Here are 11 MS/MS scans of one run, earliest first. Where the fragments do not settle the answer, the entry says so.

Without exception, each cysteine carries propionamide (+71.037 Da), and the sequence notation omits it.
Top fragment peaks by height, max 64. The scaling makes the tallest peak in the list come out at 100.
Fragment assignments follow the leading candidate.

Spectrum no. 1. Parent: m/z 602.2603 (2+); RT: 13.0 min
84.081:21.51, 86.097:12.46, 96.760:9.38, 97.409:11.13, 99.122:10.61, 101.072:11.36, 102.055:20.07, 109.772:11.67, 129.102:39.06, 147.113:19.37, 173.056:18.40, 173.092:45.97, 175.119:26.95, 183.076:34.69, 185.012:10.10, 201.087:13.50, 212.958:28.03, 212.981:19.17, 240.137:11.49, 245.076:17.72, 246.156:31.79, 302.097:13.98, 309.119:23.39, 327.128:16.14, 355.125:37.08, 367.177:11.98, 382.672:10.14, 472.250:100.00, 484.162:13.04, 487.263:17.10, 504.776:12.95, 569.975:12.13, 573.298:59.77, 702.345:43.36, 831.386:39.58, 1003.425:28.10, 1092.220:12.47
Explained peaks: 175.12 -> y1 +R; 246.16 -> y2 +A; 472.25 -> y4 +PE; 573.30 -> y5 +T; 702.35 -> y6 +E; 831.39 -> y7 +E; 1003.43 -> y9 +GD; 201.09 -> b2 +EA; 183.08 -> b2-18; 355.13 -> b4-18; 484.16 -> b5-18; 102.06 -> a1; 173.09 -> a2; 173.06 -> int. GD; 245.08 -> int. DE; 302.10 -> int. GDE
Peptide: EAGDEETPEAR (99%)
Elemental formula: C47H74N14O23; Precursor mass error: +0.8 ppm; Intensity explained: 62%; Protein: WD repeat-containing protein 81 (WDR81, A0A3S5ZPK5); Residues: 310-320; Peptide ends: one end was not made by the enzyme

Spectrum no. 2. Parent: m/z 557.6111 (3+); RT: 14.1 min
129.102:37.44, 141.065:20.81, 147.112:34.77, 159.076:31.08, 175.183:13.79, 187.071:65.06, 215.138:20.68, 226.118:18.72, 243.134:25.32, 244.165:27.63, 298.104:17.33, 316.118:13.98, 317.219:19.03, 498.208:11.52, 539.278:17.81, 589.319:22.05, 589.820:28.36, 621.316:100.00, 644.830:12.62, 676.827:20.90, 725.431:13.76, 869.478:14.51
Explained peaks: 147.11 -> y1 +K; 244.17 -> y2 +P; 725.43 -> y6; 869.48 -> y8 +GS; 621.32 -> y11^2 +PQM[Oxidation]; 187.07 -> b2 +GE; 129.10 -> y1-18; 589.32 -> y11-64^2; 676.83 -> y12-18^2; 159.08 -> a2; 215.14 -> int. EL-28; 226.12 -> int. PQ; 243.13 -> int. EL; 589.82 -> y11-64^2 iso1
Peptide: GELEPQM[Oxidation]GSPQQKPK at M+1 (90%)
Elemental formula: C70H116N20O25S; Intensity explained: 78%; Protein: von Willebrand factor A domain-containing protein 8 (VWA8, F1MIM5); Residues: 1667-1681

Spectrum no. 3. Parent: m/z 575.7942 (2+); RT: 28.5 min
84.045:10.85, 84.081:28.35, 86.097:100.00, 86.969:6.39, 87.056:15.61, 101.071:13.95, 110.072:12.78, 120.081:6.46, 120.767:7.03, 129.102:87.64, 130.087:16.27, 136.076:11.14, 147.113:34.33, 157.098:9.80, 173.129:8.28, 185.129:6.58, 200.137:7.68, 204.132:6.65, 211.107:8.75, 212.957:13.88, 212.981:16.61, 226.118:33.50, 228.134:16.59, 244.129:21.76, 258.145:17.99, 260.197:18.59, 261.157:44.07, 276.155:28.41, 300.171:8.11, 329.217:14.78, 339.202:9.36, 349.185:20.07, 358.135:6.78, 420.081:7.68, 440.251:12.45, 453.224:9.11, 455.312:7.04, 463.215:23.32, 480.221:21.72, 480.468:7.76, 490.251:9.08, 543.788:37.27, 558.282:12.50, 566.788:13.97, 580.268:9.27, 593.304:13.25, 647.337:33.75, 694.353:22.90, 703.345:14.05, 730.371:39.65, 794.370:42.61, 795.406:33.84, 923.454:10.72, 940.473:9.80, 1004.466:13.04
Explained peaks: 147.11 -> y1 +K; 204.13 -> y2 +G; 261.16 -> y3 +G; 463.22 -> y5 +SD; 647.34 -> y7 +AL; 794.37 -> y8 +M[Oxidation]; 157.10 -> b1 +[Formyl]-K; 244.13 -> b2 +S; 1004.47 -> b10; 130.09 -> y1-17; 558.28 -> y6-18; 730.37 -> y8-64; 226.12 -> b2-18; 339.20 -> b3-18; 440.25 -> b4-64; 940.47 -> b10-64; 129.10 -> a1; 329.22 -> a3; 566.79 -> precursor-18^2; 185.13 -> int. AL; 84.08 -> immonium K-17; 86.10 -> immonium L/I
Peptide: [Formyl]-KSIM[Oxidation]ALSDGGK (80%) or K[Formyl]SIM[Oxidation]ALSDGGK (10%)
Protein: Calbindin (CALB1, P04467); Residues: 236-246

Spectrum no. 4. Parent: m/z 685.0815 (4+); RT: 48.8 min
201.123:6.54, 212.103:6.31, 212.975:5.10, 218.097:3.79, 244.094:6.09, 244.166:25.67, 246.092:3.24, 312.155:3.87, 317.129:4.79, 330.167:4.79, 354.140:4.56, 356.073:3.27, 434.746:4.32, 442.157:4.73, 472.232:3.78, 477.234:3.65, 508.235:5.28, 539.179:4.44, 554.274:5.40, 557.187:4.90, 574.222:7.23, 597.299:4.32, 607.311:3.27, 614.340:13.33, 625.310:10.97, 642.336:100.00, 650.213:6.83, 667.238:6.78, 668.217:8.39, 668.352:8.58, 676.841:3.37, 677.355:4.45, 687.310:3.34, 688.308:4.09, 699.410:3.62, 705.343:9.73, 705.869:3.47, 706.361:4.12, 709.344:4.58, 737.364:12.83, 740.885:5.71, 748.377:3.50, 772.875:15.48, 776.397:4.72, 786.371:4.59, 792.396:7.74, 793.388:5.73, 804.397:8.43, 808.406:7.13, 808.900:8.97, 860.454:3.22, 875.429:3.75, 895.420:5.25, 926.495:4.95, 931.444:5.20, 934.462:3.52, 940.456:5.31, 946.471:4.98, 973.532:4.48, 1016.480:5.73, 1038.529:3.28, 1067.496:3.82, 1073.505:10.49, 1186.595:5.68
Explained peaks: 244.17 -> y2 +PK; 607.31 -> y5 +EAY; 737.36 -> y14^2; 772.88 -> y15^2 +A; 808.41 -> y16^2 +A; 895.42 -> y17^2 +C; 244.09 -> b3 +EGG; 804.40 -> b8; 875.43 -> b9 +A; 946.47 -> b10 +A; 740.89 -> y15-64^2; 354.14 -> b4-18; 574.22 -> b6-18; 687.31 -> b7-18; 786.37 -> b8-18; 776.40 -> a8; 317.13 -> int. AAC; 688.31 -> b7-18 iso1
Peptide: EGGQYGLVAACAAGGQGHAM[Oxidation]IVEAYPK at M+2 (90%)
Elemental formula: C118H183N33O38S2; Intensity explained: 28%; Protein: Trifunctional enzyme subunit beta, mitochondrial (HADHB, O46629); Residues: 449-475

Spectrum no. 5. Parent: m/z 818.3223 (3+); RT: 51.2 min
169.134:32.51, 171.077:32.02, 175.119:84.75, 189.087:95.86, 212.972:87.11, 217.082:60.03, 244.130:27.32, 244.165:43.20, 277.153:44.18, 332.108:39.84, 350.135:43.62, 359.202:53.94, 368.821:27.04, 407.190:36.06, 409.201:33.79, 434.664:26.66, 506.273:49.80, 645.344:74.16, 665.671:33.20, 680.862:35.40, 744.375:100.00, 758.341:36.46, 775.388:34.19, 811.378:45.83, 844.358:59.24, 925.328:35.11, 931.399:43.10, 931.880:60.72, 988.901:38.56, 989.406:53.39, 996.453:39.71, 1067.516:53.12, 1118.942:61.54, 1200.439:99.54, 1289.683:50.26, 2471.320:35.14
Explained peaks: 175.12 -> y1 +R; 359.20 -> y3 +PS; 506.27 -> y4 +F; 744.38 -> y6 +HT; 1067.52 -> y8 +WH; 758.34 -> y12^2; 844.36 -> y14^2 +GD; 931.40 -> y15^2 +C; 988.90 -> y16^2 +D; 217.08 -> b2 +SE; 332.11 -> b3 +D; 189.09 -> a2; 989.41 -> y16^2 iso1
Peptide: SEDGSDCGDADFDWHHTFPSR at M+1 (99%)
Elemental formula: C103H138N30O39S; Intensity explained: 43%; Protein: Fibrinogen alpha chain (FGA, P02672); Residues: 479-499

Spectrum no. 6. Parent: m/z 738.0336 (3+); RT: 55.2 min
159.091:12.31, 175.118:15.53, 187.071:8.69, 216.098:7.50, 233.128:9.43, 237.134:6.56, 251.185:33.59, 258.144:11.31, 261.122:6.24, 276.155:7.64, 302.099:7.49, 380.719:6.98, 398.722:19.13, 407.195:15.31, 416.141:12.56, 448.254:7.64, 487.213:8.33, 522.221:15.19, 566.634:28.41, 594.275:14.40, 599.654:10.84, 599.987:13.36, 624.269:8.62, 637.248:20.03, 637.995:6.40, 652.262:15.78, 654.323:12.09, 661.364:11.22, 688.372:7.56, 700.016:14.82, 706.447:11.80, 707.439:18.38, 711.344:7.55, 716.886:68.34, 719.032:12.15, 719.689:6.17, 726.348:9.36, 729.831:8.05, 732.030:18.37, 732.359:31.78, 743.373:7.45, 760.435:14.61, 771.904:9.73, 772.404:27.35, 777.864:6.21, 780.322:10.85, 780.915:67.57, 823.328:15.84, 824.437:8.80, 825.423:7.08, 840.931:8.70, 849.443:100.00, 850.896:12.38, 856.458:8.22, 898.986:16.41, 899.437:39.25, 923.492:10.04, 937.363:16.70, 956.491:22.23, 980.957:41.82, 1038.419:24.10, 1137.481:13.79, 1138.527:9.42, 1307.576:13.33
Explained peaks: 175.12 -> y1 +R; 688.37 -> y11^2; 716.89 -> y12^2 +G; 780.92 -> y13^2 +Q; 849.44 -> y14^2 +H; 898.99 -> y15^2 +V; 956.49 -> y16^2 +D; 700.02 -> y18^3 +GE; 416.14 -> b5; 652.26 -> b7 +VH; 780.32 -> b8 +Q; 743.37 -> y6-17; 856.46 -> y7-17; 771.90 -> y13-18^2; 772.40 -> y13-17^2; 840.93 -> y14-17^2; 624.27 -> a7; 732.03 -> precursor-18^3; 732.36 -> precursor-17^3; 187.07 -> int. GE; 237.13 -> int. VH; 302.10 -> int. GED
Peptide: GGGEDVHQGFQNLLSEVNRR (90%)
Elemental formula: C92H146N32O32; Precursor mass error: +0.4 ppm; Intensity explained: 46%; Protein: Serpin B6 (SERPINB6, O02739); Residues: 64-83; Peptide ends: one end was not made by the enzyme

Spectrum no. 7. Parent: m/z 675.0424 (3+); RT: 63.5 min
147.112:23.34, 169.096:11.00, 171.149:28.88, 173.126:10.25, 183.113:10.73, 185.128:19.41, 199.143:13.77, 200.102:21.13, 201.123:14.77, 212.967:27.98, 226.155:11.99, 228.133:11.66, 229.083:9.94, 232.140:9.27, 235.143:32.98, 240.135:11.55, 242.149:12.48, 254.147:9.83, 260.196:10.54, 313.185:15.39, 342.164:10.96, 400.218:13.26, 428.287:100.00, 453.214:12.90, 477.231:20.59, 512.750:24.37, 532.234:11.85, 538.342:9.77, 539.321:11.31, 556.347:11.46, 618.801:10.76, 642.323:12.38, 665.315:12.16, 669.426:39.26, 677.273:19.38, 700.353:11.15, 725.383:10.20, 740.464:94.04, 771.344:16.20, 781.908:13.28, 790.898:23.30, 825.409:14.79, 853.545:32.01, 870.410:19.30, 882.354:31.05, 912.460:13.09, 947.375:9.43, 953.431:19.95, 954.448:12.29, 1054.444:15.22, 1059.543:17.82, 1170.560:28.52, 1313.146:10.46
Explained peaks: 147.11 -> y1 +K; 260.20 -> y2 +L; 428.29 -> y4 +PA; 556.35 -> y5 +Q; 669.43 -> y6 +L; 740.46 -> y7 +A; 853.55 -> y8 +I; 229.08 -> b2 +[Formyl]-EA; 342.16 -> b3 +L; 771.34 -> b7; 870.41 -> b8 +V; 1170.56 -> b11 +TAQ; 642.32 -> b12^2 +I; 539.32 -> y5-17; 954.45 -> b9-17; 477.23 -> b9-18^2; 512.75 -> b10-18^2; 725.38 -> b14-18^2; 169.10 -> int. PA; 173.13 -> int. VT-28; 183.11 -> int. VT-18; 185.13 -> int. AL; 200.10 -> int. AQ; 201.12 -> int. VT; 242.15 -> int. QI; 313.19 -> int. AQI; 400.22 -> int. KGDV
Peptide: [Formyl]-EALEKGDVTAQIALQPALK (85%)
Elemental formula: C89H151N23O30; Precursor mass error: +2.8 ppm; Intensity explained: 60%; Protein: Superoxide dismutase [Mn], mitochondrial (SOD2, P41976); Residues: 71-89

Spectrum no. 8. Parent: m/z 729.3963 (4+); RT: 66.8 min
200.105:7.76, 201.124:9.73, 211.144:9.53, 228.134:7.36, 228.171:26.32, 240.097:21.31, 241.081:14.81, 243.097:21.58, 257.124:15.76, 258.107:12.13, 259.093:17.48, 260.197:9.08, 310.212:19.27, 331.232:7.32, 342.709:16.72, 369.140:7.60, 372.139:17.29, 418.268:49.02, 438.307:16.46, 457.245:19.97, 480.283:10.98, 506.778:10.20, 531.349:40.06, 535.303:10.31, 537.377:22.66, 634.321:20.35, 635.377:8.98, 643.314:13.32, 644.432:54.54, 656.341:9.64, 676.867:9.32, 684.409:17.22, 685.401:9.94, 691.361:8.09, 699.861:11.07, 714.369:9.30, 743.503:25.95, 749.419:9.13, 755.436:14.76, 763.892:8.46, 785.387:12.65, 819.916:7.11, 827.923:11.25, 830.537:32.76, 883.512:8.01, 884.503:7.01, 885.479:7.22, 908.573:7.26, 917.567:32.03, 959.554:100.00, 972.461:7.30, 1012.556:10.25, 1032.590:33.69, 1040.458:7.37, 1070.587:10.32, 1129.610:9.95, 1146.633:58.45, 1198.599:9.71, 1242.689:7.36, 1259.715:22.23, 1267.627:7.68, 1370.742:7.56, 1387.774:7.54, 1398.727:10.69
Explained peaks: 260.20 -> y2 +LK; 331.23 -> y3 +A; 418.27 -> y4 +S; 531.35 -> y5 +I; 644.43 -> y6 +I; 743.50 -> y7 +V; 830.54 -> y8 +S; 917.57 -> y9 +S; 1032.59 -> y10 +D; 1146.63 -> y11 +N; 1259.72 -> y12 +L; 1387.77 -> y13 +Q; 228.17 -> b2 +KV; 438.31 -> b4 +PI; 537.38 -> b5 +V; 684.41 -> b6 +M[Oxidation]; 342.71 -> b6^2; 755.44 -> b7 +A; 883.51 -> b8 +Q; 1012.56 -> b9 +E; 506.78 -> b9^2; 1198.60 -> b11 +GE; 643.31 -> b12^2 +S; 1398.73 -> b13 +L; 699.86 -> b13^2; 763.89 -> b14^2 +Q; 827.92 -> b15^2 +Q; 201.12 -> y4-17^2; 1129.61 -> y11-17; 1242.69 -> y12-17; 1370.74 -> y13-17; 749.42 -> y14-18^2; 211.14 -> b2-17; 1267.63 -> b12-18; 634.32 -> b12-18^2; 691.36 -> b13-17^2; 200.11 -> int. AQ; 228.13 -> int. LN; 240.10 -> int. QE-18; 257.12 -> int. QQ; 258.11 -> int. QE; 310.21 -> int. VPI; 457.25 -> int. PIVM[Oxidation]; 656.34 -> int. PIVM[Oxidation]AQ
Peptide: KVPIVM[Oxidation]AQEGESLQQLNDSSVIISALK at M+1 (99%)
Elemental formula: C126H217N33O43S; Intensity explained: 72%; Protein: Prostaglandin E synthase 2 (PTGES2, Q66LN0); Residues: 144-170

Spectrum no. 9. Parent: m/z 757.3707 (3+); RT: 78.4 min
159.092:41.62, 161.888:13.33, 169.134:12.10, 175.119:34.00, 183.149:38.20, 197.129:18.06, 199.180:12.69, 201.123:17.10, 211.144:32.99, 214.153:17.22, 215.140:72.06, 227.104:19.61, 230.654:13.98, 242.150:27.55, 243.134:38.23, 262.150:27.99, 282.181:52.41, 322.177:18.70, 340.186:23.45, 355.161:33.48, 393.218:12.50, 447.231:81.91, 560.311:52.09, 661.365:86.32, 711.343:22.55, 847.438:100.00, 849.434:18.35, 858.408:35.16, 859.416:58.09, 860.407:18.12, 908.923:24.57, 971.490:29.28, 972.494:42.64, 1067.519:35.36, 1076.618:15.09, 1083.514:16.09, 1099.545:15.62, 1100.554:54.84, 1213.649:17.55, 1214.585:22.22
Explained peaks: 175.12 -> y1 +R; 262.15 -> y2 +S; 447.23 -> y4 +GQ; 560.31 -> y5 +I; 661.37 -> y6 +T; 847.44 -> y7 +W; 1067.52 -> y9 +GY; 1214.59 -> y10 +M[Oxidation]; 860.41 -> y14^2; 908.92 -> y15^2 +P; 243.13 -> b2 +EL; 340.19 -> b3 +P; 322.18 -> b3-18; 215.14 -> a2; 183.15 -> int. LP-28; 211.14 -> int. LP; 227.10 -> int. PE; 355.16 -> int. PEQ; 159.09 -> immonium W
Peptide: ELPLPEQTFM[Oxidation]GYWTIGQSR at M+1 (98%)
Elemental formula: C103H153N25O31S; Intensity explained: 61%; Protein: von Willebrand factor A domain-containing protein 8 (VWA8, F1MIM5); Residues: 1007-1025

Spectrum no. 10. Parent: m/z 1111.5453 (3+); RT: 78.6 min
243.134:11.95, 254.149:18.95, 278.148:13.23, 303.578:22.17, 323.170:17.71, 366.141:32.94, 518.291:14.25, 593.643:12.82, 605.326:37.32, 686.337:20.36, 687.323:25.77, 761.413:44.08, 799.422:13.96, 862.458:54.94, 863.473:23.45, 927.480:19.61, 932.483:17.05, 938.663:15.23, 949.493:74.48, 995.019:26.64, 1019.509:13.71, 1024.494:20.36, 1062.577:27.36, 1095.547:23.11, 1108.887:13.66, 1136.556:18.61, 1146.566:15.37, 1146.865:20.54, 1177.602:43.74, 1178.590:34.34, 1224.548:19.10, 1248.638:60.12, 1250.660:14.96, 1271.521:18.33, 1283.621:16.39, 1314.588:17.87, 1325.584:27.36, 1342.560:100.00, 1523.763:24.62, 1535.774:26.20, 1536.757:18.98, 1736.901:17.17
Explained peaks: 518.29 -> y4; 605.33 -> y5 +S; 761.41 -> y7 +GV; 862.46 -> y8 +T; 949.49 -> y9 +S; 1062.58 -> y10 +L; 1177.60 -> y11 +D; 1248.64 -> y12 +A; 1535.77 -> y15 +SSL; 995.02 -> y20^2; 1271.52 -> b11; 1342.56 -> b12 +A; 243.13 -> int. LE; 254.15 -> int. PGV
Peptide: SLEQHDEM[Oxidation]LDGAPGVSLSSLADLSTGVSLTER at M+2 (90%)
Elemental formula: C138H228N38O55S; Intensity explained: 50%; Protein: Epidermal growth factor receptor substrate 15-like 1 (EPS15L1, A0A3Q1MMI6); Residues: 642-673

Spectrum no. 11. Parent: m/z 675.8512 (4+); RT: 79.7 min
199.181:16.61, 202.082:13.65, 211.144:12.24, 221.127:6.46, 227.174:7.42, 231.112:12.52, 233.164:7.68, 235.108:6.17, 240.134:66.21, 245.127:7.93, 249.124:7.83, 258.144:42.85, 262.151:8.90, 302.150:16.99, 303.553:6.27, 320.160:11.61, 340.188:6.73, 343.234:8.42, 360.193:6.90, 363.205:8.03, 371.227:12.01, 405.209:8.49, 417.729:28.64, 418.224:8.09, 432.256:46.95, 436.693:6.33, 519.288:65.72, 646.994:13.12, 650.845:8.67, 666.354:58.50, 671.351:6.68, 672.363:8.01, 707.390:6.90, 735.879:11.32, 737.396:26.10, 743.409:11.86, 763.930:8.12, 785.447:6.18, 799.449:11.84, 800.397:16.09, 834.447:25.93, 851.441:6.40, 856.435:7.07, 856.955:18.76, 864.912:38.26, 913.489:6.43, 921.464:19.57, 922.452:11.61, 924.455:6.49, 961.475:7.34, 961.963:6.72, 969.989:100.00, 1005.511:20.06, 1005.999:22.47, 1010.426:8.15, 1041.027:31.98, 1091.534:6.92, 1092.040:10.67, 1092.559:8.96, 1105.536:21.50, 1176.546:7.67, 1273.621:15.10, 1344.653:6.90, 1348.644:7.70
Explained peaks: 262.15 -> y2 +SR; 432.26 -> y4 +GI; 519.29 -> y5 +S; 666.35 -> y6 +F; 737.40 -> y7 +A; 834.45 -> y8 +P; 417.73 -> y8^2; 671.35 -> y12^2; 735.88 -> y13^2 +E; 800.40 -> y14^2 +E; 864.91 -> y15^2 +E; 921.46 -> y16^2 +L; 969.99 -> y17^2 +P; 646.99 -> y17^3; 1005.51 -> y18^2 +A; 1041.03 -> y19^2 +A; 1091.53 -> y20^2 +T; 258.14 -> b3 +GSL; 371.23 -> b4 +L; 245.13 -> y2-17; 360.19 -> y7-18^2; 961.48 -> y17-17^2; 240.13 -> b3-18; 672.36 -> b7-18; 743.41 -> b8-18; 851.44 -> b16-17^2; 924.46 -> b17-18^2; 343.23 -> a4; 199.18 -> int. LL-28; 211.14 -> int. PL; 221.13 -> int. FT-28; 227.17 -> int. LL; 231.11 -> int. FT-18; 235.11 -> int. FS; 249.12 -> int. FT; 302.15 -> int. GFP; 320.16 -> int. FTA; 340.19 -> int. PLE; 1092.04 -> y20^2 iso1
Peptide: GSLLFTAAPLEEERFGFPAFSGISR at M+1 (99%)
Elemental formula: C125H187N31O36; Intensity explained: 77%; Protein: Biliverdin reductase A (BLVRA, A0AAA9T1Q1); Residues: 172-196

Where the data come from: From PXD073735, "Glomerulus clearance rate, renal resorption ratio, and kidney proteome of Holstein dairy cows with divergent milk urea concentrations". This one is from Bos taurus. Sample conditions: strain: German Holstein; material: kidney cortex and medulla; medium: total mixed ration, 15% crude protein. Proteins were proteolysed with trypsin. For these measurements the instrument was Q Exactive HF.